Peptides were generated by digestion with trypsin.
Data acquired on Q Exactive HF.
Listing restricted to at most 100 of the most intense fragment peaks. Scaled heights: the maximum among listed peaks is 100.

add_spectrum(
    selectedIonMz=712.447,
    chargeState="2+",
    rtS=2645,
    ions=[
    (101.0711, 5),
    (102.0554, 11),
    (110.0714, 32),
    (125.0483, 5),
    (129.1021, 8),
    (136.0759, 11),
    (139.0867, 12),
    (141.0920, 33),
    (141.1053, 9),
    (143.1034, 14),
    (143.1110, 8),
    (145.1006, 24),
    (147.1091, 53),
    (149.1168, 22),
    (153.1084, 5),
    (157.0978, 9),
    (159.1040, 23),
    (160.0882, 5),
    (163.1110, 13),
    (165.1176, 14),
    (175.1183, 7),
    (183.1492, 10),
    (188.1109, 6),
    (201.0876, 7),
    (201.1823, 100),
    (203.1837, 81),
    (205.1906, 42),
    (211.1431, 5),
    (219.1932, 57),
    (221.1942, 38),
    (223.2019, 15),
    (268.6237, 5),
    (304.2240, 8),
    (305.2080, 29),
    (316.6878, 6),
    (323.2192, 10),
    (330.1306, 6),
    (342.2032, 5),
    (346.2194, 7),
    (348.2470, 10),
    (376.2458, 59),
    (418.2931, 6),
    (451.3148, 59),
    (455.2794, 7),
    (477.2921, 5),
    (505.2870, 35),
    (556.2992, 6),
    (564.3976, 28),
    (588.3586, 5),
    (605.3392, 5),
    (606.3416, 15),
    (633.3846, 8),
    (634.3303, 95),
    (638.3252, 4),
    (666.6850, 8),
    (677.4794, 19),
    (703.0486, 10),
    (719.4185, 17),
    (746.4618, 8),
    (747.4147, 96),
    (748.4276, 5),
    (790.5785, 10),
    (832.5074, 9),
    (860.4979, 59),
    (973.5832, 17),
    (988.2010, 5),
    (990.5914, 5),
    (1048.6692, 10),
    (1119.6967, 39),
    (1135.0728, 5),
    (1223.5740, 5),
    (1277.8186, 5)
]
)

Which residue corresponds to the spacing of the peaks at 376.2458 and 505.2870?
The gap is 129.0412, which matches glutamate (E), residue mass 129.0426.

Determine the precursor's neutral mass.
1422.879 Da, the result of (m/z minus 1.00728) times 2.

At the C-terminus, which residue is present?
Lysine (K)

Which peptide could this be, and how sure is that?
1) [iTRAQ8plex]-AEELLLK[iTRAQ8plex]: good, 90%
2) [iTRAQ8plex]-AEELILK[iTRAQ8plex]: speculative, 10%
The sequence fits with Ile and with Leu.

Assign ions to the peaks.
451.3148 y1+ | 564.3976 y2+ | 677.4794 y3+ | 790.5785 y4+ | 376.2458 b1+ | 505.2870 b2+ | 634.3303 b3+ | 747.4147 b4+ | 860.4979 b5+ | 973.5832 b6+ | 348.2470 a1+ | 477.2921 a2+ | 606.3416 a3+ | 719.4185 a4+ | 832.5074 a5+ | 102.0554 Imm-E | 305.2080 tag ion

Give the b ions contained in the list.
b1, b2, b3, b4, b5 and b6.

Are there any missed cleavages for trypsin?
No missed sites.